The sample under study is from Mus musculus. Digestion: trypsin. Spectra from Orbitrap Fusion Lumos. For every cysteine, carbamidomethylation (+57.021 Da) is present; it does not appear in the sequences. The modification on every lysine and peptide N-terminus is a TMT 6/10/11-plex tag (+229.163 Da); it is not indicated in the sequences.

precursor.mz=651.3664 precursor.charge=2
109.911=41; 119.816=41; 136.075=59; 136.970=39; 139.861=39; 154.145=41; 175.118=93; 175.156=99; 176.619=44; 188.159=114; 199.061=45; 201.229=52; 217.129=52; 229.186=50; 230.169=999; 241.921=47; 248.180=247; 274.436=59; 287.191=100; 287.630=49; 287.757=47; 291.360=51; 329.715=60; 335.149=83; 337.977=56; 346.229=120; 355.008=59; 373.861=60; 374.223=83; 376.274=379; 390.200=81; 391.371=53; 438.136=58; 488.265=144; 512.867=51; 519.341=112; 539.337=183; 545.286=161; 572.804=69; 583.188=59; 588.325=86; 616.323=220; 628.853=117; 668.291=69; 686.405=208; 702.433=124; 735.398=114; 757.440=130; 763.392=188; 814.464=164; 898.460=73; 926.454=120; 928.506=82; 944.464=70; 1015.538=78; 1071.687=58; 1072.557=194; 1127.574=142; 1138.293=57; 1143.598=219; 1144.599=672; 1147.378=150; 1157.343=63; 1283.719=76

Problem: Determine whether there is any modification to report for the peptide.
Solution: No, none.

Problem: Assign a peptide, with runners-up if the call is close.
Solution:
  GSNGAFYK	99%

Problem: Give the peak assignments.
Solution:
mz,ion
136.08,immonium Y
230.17,intact tag
287.19,b1
346.23,a2
374.22,b2
376.27,y1
488.27,b3
539.34,y2
545.29,b4
588.33,a5
616.32,b5
686.41,y3
735.40,a6
757.44,y4
763.39,b6
814.46,y5
898.46,a7
926.45,b7
928.51,y6
1015.54,y7